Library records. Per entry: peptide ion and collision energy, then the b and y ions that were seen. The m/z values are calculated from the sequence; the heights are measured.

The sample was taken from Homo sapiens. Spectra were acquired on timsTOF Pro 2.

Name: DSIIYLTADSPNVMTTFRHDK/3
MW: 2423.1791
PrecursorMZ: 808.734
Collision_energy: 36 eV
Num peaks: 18
316.150 732 b3
429.234 576 b4
567.790 529 y9++
592.298 512 b5
673.338 677 y11++
705.382 652 b6
716.854 643 y12++
774.367 593 y13++
803.416 758 y6
806.429 542 b7
809.886 999 y14++
860.410 779 y15++
877.467 114 b8
904.464 411 y7
916.952 457 y16++
998.483 842 y17++
1055.025 880 y18++
1248.615 275 y10

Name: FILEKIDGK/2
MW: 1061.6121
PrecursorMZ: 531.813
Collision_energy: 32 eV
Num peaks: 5
560.340 501 y5
689.383 266 y6
744.465 298 b6
802.467 999 y7
915.551 369 y8

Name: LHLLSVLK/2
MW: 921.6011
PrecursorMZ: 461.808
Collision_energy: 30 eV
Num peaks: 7
251.150 709 b2
260.197 616 y2
364.234 999 b3
446.297 540 y4
663.419 476 b6
672.465 285 y6
809.524 447 y7